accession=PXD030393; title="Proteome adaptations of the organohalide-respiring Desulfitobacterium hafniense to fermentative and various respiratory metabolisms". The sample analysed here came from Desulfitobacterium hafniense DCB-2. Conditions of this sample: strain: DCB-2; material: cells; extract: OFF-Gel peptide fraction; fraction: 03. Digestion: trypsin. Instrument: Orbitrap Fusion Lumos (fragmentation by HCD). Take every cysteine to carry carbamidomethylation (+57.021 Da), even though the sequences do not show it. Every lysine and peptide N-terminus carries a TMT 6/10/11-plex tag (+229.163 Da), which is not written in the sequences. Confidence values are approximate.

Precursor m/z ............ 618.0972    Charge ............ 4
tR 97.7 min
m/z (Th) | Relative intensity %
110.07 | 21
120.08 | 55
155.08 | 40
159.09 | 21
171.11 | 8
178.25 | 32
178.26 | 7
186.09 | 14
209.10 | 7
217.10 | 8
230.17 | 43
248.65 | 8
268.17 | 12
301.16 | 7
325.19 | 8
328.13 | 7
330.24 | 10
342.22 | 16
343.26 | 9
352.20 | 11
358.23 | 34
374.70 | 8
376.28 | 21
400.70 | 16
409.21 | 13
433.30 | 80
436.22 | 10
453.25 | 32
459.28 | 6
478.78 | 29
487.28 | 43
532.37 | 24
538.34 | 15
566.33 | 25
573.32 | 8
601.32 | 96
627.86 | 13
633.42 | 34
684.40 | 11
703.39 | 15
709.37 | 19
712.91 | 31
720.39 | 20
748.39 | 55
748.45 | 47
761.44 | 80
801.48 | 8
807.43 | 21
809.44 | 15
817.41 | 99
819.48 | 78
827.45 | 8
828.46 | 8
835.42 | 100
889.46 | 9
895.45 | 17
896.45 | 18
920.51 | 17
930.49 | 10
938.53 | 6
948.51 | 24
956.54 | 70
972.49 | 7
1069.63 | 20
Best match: QENFSLPGLGQIHADTVGK
Confidence: secure
Error: +6.8 ppm
Share of listed intensity explained: 82%
Backbone bonds with an ion: 17 of 18
Taxon: Desulfitobacterium hafniense
Precursor neutral mass: 2468.360 Da
Assigned peaks: 110.07 [immonium H], 120.08 [immonium F], 155.08 [internal-PG], 171.11 [internal-GL], 186.09 [internal-GQ], 209.10 [internal-HA], 230.17 [intact tag], 268.17 [internal-LPG], 325.19 [internal-PGLG], 330.24 [a(1)], 358.23 [b(1)], 376.28 [y(1)], 433.30 [y(2)], 453.25 [internal-PGLGQ], 459.28 [a(2)], 478.78 [y(7)++], 487.28 [b(2)], 532.37 [y(3)], 566.33 [internal-PGLGQI], 573.32 [a(3)], 601.32 [b(3)], 627.86 [y(10)++], 633.42 [y(4)], 684.40 [y(11)++], 712.91 [y(12)++], 720.39 [a(4)], 748.39 [b(4)], 748.45 [y(5)], 761.44 [y(13)++], 801.48 [y(6)-H2O], 807.43 [a(5)], 817.41 [b(5)-H2O], 819.48 [y(6)], 835.42 [b(5)], 920.51 [a(6)], 930.49 [b(6)-H2O], 938.53 [y(7)-H2O], 948.51 [b(6)], 956.54 [y(7)], 1069.63 [y(8)]